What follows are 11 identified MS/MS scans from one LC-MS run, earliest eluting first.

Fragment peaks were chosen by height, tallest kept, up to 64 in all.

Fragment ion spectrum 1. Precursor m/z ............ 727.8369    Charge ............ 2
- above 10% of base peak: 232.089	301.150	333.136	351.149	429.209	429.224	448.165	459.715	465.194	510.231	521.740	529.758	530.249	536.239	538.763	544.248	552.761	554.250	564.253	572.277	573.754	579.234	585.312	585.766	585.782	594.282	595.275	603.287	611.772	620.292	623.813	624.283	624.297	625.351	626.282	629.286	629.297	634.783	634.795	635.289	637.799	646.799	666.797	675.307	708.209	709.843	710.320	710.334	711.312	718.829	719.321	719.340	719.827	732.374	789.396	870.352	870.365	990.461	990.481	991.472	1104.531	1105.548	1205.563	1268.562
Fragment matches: 351.15 (y4) | 465.19 (y5) | 579.23 (y6) | 870.37 (y9) | 1268.56 (y12) | 634.78 (y12 2+) | 301.15 (b3) | 429.21 (b4) | 585.31 (b5) | 732.37 (b6) | 789.40 (b7) | 990.48 (b9) | 1104.53 (b10) | 552.76 (b10 2+) | 1205.56 (b11) | 603.29 (b11 2+) | 646.80 (b12 2+) | 675.31 (b13 2+) | 232.09 (y3-H2O) | 333.14 (y4-H2O) | 448.17 (y5-NH3) | 626.28 (y12-NH3 2+) | 544.25 (b10-NH3 2+) | 594.28 (b11-H2O 2+) | 637.80 (b12-H2O 2+) | 666.80 (b13-NH3 2+) | 718.83 (parent-H2O 2+) | 719.32 (parent-NH3 2+) | 635.29 (y12 2+ M+1) | 719.83 (parent-NH3 2+ M+1)
Peptide matches:
* SVNQRFGSNNTSGS: almost certain
Calculated monoisotopic mass: 1453.6546 Da
Protein's organism: Mus musculus
Neutral mass: 1453.659 Da

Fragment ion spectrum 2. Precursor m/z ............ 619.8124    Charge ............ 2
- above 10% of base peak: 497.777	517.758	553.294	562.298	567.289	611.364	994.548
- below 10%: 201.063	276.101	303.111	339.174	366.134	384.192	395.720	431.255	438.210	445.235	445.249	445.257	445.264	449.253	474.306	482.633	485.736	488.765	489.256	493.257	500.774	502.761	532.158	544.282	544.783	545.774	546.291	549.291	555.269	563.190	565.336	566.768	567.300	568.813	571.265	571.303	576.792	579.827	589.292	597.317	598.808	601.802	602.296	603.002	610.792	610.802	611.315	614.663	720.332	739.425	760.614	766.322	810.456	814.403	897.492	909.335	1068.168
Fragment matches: 474.31 (y4) | 611.36 (y5) | 739.43 (y6) | 810.46 (y7) | 897.49 (y8) | 449.25 (y8 2+) | 994.55 (y9) | 497.78 (y9 2+) | 562.30 (y10 2+) | 517.76 (b9 2+) | 567.29 (b10 2+) | 488.77 (y9-H2O 2+) | 489.26 (y9-NH3 2+) | 553.29 (y10-H2O 2+) | 610.80 (parent-H2O 2+) | 384.19 (internal-PSAQ)
Peptide matches:
* DEPSAQHRLVS: almost certain
Calculated monoisotopic mass: 1237.6051 Da
Neutral mass: 1237.610 Da

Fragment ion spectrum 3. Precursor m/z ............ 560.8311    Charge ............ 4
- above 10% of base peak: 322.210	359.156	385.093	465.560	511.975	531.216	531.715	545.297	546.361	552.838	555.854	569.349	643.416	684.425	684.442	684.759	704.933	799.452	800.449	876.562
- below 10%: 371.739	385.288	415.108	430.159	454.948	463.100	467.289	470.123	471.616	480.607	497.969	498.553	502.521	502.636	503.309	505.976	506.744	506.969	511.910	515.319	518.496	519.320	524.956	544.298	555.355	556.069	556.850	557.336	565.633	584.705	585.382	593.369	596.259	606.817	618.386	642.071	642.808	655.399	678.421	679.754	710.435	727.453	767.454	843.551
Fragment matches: 546.36 (y5) | 643.42 (y6) | 322.21 (y6 2+) | 371.74 (y7 2+) | 876.56 (y16 2+) | 584.71 (y16 3+) | 684.43 (y19 3+) | 799.45 (b14 2+) | 684.76 (y19 3+ M+1)
Peptide matches:
* (+42.01)-M(+15.99)EAVPEKKKKVATVPGTLKK: highly likely
Calculated monoisotopic mass: 2239.2974 Da
Protein's organism: Mus musculus
Neutral mass: 2239.295 Da

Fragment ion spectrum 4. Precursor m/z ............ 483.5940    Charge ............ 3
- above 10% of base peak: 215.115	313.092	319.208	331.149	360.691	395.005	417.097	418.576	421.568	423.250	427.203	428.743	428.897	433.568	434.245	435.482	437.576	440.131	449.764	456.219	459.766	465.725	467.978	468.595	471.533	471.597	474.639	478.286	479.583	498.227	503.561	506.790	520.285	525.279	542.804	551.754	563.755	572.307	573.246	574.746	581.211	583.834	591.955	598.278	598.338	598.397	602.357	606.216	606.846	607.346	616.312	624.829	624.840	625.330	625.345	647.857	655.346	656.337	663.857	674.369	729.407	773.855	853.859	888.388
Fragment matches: 624.83 (y10 2+) | 674.37 (y11 2+) | 598.40 (b5) | 449.76 (b7 2+) | 478.29 (b8 2+) | 542.80 (b9 2+) | 606.85 (b10 2+) | 616.31 (y10-NH3 2+) | 598.34 (b10-NH3 2+) | 663.86 (b11-NH3 2+) | 607.35 (b10 2+ M+1)
Peptide matches:
* TVIRKWNGEKMS: almost certain
Calculated monoisotopic mass: 1447.7606 Da
Neutral mass: 1447.760 Da

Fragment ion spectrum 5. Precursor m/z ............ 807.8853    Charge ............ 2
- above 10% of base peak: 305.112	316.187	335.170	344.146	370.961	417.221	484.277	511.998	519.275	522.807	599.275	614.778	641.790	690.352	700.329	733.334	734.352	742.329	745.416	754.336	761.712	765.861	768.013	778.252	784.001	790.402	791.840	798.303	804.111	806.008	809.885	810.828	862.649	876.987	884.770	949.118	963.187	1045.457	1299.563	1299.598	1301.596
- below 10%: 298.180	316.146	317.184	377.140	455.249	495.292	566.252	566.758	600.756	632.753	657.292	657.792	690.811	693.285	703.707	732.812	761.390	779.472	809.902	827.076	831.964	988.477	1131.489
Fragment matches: 316.19 (y3) | 484.28 (y5) | 1131.49 (b10) | 566.25 (b10 2+) | 614.78 (b11 2+) | 1299.60 (b12) | 742.33 (b14 2+) | 298.18 (y3-H2O) | 641.79 (b12-NH3 2+) | 733.33 (b14-H2O 2+) | 566.76 (b10 2+ M+1)
Peptide matches:
* RQLASEEDDSPAPSL: highly likely
Calculated monoisotopic mass: 1613.7533 Da
Protein's organism: Mus musculus
Neutral mass: 1613.756 Da

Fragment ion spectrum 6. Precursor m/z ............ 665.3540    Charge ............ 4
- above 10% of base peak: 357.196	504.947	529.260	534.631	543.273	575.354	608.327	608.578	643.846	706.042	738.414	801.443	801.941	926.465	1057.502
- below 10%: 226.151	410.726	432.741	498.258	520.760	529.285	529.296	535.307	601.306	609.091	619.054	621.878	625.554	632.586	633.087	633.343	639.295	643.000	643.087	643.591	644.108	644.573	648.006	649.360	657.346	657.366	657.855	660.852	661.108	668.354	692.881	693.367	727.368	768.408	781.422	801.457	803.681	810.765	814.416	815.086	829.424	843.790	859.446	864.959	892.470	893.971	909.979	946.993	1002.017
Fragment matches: 575.35 (y6) | 738.41 (y7) | 801.44 (y15 2+) | 534.63 (y15 3+) | 1002.02 (y19 2+) | 668.35 (y19 3+) | 706.04 (y20 3+) | 810.77 (y22 3+) | 608.33 (y22 4+) | 357.20 (b3) | 543.27 (b4) | 1057.50 (b9) | 529.26 (b9 2+) | 892.47 (b16 2+) | 814.42 (b22 3+) | 660.85 (parent-H2O 4+) | 608.58 (y22 4+ M+1) | 661.11 (parent-H2O 4+ M+1)
Peptide matches:
* MPKWINATDPSARTLTHYKSAAKA: highly likely
Calculated monoisotopic mass: 2657.3748 Da
Protein's organism: Mus musculus
Neutral mass: 2657.387 Da

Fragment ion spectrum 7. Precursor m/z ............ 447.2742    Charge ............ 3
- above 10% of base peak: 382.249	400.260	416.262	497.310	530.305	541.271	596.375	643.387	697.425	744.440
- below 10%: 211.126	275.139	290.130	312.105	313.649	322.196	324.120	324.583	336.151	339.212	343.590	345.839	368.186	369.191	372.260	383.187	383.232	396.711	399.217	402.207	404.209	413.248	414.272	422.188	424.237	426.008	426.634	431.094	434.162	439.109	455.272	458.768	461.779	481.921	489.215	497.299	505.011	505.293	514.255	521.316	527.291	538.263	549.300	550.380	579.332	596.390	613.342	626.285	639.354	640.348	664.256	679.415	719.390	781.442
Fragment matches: 416.26 (y4) | 530.31 (y5) | 643.39 (y6) | 322.20 (y6 2+) | 744.44 (y7) | 400.26 (b4) | 497.31 (b5) | 596.38 (b6) | 697.43 (b7) | 413.25 (y8-H2O 2+) | 461.78 (y9-H2O 2+) | 505.29 (y10-H2O 2+) | 382.25 (b4-H2O) | 383.23 (b4-NH3) | 679.42 (b7-H2O) | 372.26 (a4) | 455.27 (internal-LNAR)
Peptide matches:
* KLASPVTLNARVA: almost certain
Calculated monoisotopic mass: 1338.7983 Da
Neutral mass: 1338.801 Da

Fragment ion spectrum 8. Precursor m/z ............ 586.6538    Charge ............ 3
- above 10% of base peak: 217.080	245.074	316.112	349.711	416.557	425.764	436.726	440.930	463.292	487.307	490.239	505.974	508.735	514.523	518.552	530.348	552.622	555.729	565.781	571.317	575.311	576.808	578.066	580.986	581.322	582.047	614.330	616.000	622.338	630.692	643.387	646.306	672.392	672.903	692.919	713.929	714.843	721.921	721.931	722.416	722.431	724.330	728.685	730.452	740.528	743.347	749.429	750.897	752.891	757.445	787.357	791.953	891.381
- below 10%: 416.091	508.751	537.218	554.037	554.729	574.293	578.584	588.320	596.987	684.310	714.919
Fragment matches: 530.35 (y4) | 730.45 (y6) | 672.39 (y11 2+) | 721.92 (y12 2+) | 757.45 (y13 2+) | 245.07 (b2) | 316.11 (b3) | 787.36 (b7) | 217.08 (a2) | 580.99 (parent-NH3 3+) | 581.32 (parent-NH3 3+ M+1) | 722.42 (y12 2+ M+1)
Peptide matches:
* DEAVERSLQSILRKN: highly likely
Calculated monoisotopic mass: 1756.9432 Da
Protein's organism: Mus musculus
Neutral mass: 1756.940 Da

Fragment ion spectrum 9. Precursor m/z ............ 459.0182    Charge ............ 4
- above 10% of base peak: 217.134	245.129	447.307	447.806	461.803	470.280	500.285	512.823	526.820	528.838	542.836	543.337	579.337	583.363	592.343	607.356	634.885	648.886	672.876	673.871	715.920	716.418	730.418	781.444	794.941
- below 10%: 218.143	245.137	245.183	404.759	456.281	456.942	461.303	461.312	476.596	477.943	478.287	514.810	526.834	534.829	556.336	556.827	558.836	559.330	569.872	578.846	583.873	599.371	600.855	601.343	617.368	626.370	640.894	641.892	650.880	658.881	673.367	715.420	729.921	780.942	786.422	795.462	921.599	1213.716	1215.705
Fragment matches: 245.18 (y2) | 245.13 (b2) | 500.29 (b8 2+) | 556.83 (b9 2+) | 592.34 (b10 2+) | 648.89 (b11 2+) | 730.42 (b12 2+) | 794.94 (b13 2+) | 1215.71 (y10-NH3) | 786.42 (b13-NH3 2+) | 217.13 (a2) | 470.28 (internal-LMPK)
Peptide matches:
* MLMPKKNRIAIYELL: almost certain
Calculated monoisotopic mass: 1832.0416 Da
Neutral mass: 1832.044 Da

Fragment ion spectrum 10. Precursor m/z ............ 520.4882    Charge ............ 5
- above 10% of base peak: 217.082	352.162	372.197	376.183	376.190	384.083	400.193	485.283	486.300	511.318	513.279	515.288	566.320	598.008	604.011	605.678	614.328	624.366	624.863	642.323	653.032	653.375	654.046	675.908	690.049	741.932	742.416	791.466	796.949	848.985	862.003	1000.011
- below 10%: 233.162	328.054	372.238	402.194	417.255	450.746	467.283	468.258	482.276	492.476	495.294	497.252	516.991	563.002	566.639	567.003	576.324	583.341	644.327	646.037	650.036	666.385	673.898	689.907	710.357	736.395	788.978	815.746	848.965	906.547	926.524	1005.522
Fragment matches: 1005.52 (y8) | 741.93 (y12 2+) | 791.47 (y13 2+) | 848.97 (y14 2+) | 566.32 (y14 3+) | 604.01 (y15 3+) | 653.03 (y16 3+) | 400.19 (b3) | 513.28 (b4) | 642.32 (b5) | 217.08 (y2-H2O) | 372.20 (a3) | 485.28 (a4) | 614.33 (a5) | 352.16 (internal-DVH)
Peptide matches:
* RENLEFIDVHVKLPRFKIEES: highly likely
Calculated monoisotopic mass: 2597.3966 Da
Protein's organism: Mus musculus
Neutral mass: 2597.405 Da

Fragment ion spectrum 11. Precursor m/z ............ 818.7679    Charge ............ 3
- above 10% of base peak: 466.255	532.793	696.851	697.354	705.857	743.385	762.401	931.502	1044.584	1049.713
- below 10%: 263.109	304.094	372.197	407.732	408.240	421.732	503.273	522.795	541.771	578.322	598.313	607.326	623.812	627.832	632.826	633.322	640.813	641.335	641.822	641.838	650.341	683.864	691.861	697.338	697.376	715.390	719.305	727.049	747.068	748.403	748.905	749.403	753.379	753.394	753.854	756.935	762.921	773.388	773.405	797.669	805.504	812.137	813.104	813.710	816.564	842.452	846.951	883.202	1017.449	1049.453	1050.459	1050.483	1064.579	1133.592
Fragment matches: 607.33 (y5) | 931.50 (y9) | 466.26 (y9 2+) | 1044.58 (y10) | 522.80 (y10 2+) | 753.38 (y14 2+) | 805.50 (b7) | 1064.58 (b10) | 532.79 (b10 2+) | 598.31 (b11 2+) | 641.82 (b12 2+) | 705.86 (b13 2+) | 762.40 (b14 2+) | 1133.59 (b21 2+) | 578.32 (y11-NH3 2+) | 632.83 (b12-H2O 2+) | 633.32 (b12-NH3 2+) | 696.85 (b13-H2O 2+) | 697.34 (b13-NH3 2+) | 753.39 (b14-H2O 2+) | 697.35 (b13-H2O 2+ M+1)
Peptide matches:
* IQTLHVLSGDMSQLPAGVRDFVA: highly likely
Calculated monoisotopic mass: 2453.2737 Da
Protein's organism: Mus musculus
Neutral mass: 2453.282 Da

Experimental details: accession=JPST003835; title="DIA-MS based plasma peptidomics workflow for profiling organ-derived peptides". The origin of the sample is Mus musculus. Endogenous peptide extraction from mouse plasma (6 µL equivalent) and organs (400 µg equivalent); timsTOF HT LC-MS with DDA and DIA acquisition; some liver DDA runs compare precursor charge ranges 1-5 and 2-5. Experimental condition: material: pancreas; extract: endogenous peptide extract. Prep note: protease digestion skipped. Source instrument: timsTOF HT.